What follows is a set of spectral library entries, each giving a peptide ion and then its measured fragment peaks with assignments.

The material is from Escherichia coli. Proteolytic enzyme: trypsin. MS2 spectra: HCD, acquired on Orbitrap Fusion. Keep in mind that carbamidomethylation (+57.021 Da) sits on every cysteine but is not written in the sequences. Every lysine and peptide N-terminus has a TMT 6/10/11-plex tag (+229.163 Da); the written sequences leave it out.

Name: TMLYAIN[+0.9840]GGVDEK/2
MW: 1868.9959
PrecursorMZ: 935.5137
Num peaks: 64
114.043 11
114.125 12
114.155 10
114.172 10
120.288 11
120.291 12
120.296 10
120.377 15
120.380 11
120.410 12
120.424 10
134.530 12
134.581 10
151.331 13
151.335 12
160.936 13
160.941 10
171.486 10
171.492 11
171.574 10
176.165 16
181.255 16
181.262 28
181.606 93
181.613 44
190.396 12
210.276 11
226.046 11
229.173 10
230.176 100
248.187 11
303.228 14 a1
331.224 60 b1
376.282 54 y1
434.269 18 a2
444.254 14 b2-H2O
462.264 94 b2
473.334 45
505.324 68 y2
547.354 25 a3
575.348 66 b3
618.315 16
620.349 21 y3
675.329 16
697.367 11
710.418 16 a4
738.410 66 b4
776.441 12 y5
781.376 10
781.452 10 a5
809.449 44 b5
833.462 76 y6
876.398 12
922.531 15 b6
948.488 28 y7
961.375 11
1037.559 36 b7
1061.571 18 y8
1132.611 28 y9
1151.601 16 b9
1295.670 27 y10
1365.698 16 b11
1513.231 11
1711.881 39
ID confidence: 0.99

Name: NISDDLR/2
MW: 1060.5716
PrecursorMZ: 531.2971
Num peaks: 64
120.081 23
147.113 2
156.113 3
158.092 7 y1-NH3
169.061 2
175.119 23 y1
176.107 21
176.166 4
181.609 2
186.087 8
188.166 3
200.139 2
218.150 6
221.128 16
230.176 22
231.113 3
249.123 6
252.134 3
270.145 2
271.176 8 y2-NH3
285.156 8
287.135 4
288.134 2
288.203 100 y2
316.224 3 a1
319.197 3
323.171 2
329.182 3
344.219 15 b1
345.203 3
376.282 6
386.203 3 y3-NH3
398.239 8
403.230 10 y3
416.250 37
429.308 6 a2
444.272 2
457.303 9 b2
477.330 2
489.366 2
503.272 5
522.783 2 precursor-NH3²⁺
529.334 10
544.335 5 b3
559.356 3
605.289 2 y5
616.356 4
628.402 6
659.362 17 b4
702.404 6
718.372 2 y6
739.434 2
756.378 2 b5-H2O
757.362 3 b5-NH3
774.388 68 b5
813.481 9
832.413 2
832.510 3
886.425 3
887.472 2 b6
902.546 3
903.452 26
903.550 24
914.528 3
ID confidence: 0.98

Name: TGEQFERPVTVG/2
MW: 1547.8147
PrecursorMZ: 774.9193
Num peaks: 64
120.081 4 imm(F)
148.785 3
148.794 5
148.799 9
148.805 7
148.814 4
169.133 5
173.128 5
176.166 8
181.607 4
188.166 5
197.128 4
201.123 6
230.113 11
230.176 29
248.187 5
269.124 4
280.165 4
298.176 5
303.229 5 a1
331.224 8 b1
416.192 3
472.276 3 y5
489.293 4 a3
517.288 10 b3
525.285 3
525.787 6
539.283 7 b7²⁺
539.784 12
579.797 4
623.847 6
628.377 6 y6
645.346 13 b4
666.358 3
674.371 8
679.363 4 b10-NH3²⁺
688.368 10
701.892 4
723.905 10
725.391 5
737.903 6
753.405 17
766.413 13 precursor-NH3²⁺
792.414 6 b5
817.431 6
920.432 4
921.458 6 b6
922.460 8
926.519 4
938.484 4
939.485 5
991.539 4
1032.541 6 y9
1033.544 12
1060.531 8 b7-NH3
1061.533 16
1219.613 13
1320.659 12
1347.671 8
1356.659 3
1373.684 6
1374.670 12
1390.692 7
1391.697 100
ID confidence: 0.99

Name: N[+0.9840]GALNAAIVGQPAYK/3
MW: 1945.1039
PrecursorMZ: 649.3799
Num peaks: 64
133.043 2
136.076 4 imm(Y)
141.102 7 internal-PA-CO
157.097 4 internal-VG
169.097 8 internal-PA
174.123 2
176.166 2
181.609 5
185.165 4 internal-IV-CO
186.087 4 internal-NA
213.160 3 internal-IV
228.134 3 internal-LN
230.176 22
248.187 3
285.155 4 internal-VGQ
293.676 10
318.702 2
345.203 9 b1
350.698 39
354.221 20 y4²⁺
376.282 41 y1
386.216 69
386.266 3
402.225 2 b2
409.245 6
421.735 22
445.267 2 a3
473.262 19 b3
478.276 2
478.778 2
533.335 2
534.348 2
539.345 39 y2
549.303 3
558.351 3 a4
586.346 19 b4
604.372 5
610.382 23 y3
636.397 13
675.409 3
676.411 3
700.388 45 b5
706.431 2
707.435 100 y4
743.431 4 a6
771.425 33 b6
814.468 8 a7
818.468 6 y5-NH3
825.437 2 b7-NH3
835.493 2 y5
841.467 2
842.462 97 b7
847.456 4
848.459 5
875.487 6 y6-NH3
892.514 19 y6
927.551 4 a8
955.546 24 b8
991.583 8 y7
1054.614 4 b9
1111.635 4 b10
1129.666 2
1239.694 2 b11
1240.697 3 b11+i
ID confidence: 0.99